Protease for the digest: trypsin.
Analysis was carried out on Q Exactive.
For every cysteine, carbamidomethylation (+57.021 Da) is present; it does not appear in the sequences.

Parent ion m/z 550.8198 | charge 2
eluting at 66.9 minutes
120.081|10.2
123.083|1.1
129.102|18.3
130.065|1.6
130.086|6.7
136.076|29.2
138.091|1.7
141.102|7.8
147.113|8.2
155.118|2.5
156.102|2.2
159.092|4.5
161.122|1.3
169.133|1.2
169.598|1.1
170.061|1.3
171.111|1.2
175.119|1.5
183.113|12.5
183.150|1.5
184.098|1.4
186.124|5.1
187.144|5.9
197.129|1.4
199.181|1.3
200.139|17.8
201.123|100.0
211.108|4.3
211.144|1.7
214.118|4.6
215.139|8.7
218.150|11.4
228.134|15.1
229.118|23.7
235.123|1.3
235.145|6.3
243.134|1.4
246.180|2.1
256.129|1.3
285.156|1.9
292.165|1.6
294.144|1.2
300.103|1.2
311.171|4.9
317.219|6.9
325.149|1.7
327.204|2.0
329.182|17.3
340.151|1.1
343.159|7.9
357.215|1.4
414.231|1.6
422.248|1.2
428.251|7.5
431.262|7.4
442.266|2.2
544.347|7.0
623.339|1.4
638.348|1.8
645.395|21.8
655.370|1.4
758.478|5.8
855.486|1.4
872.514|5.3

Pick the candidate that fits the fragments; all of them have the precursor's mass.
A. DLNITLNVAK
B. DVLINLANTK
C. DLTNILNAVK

Candidate A. How many b and y ions does each candidate match? 10 for A, 1 for B and 7 for C.

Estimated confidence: near certain
Fragment matches:
- 129.102: y1-H2O
- 130.086: y1-NH3
- 147.113: y1
- 171.111: int. VA
- 186.124: int. NV-CO
- 187.144: int. IT-CO
- 197.129: int. IT-H2O
- 200.139: y2-H2O
- 201.123: a2
- 211.108: b2-H2O
- 214.118: int. NV
- 215.139: int. IT
- 218.150: y2
- 228.134: int. LN
- 229.118: b2
- 285.156: int. NVA
- 311.171: int. NIT-H2O
- 317.219: y3
- 325.149: b3-H2O
- 327.204: int. LNV
- 329.182: int. NIT
- 343.159: b3
- 414.231: y4-NH3
- 428.251: y8-NH3++
- 431.262: y4
- 442.266: int. LNIT
- 544.347: y5
- 645.395: y6
- 758.478: y7
- 872.514: y8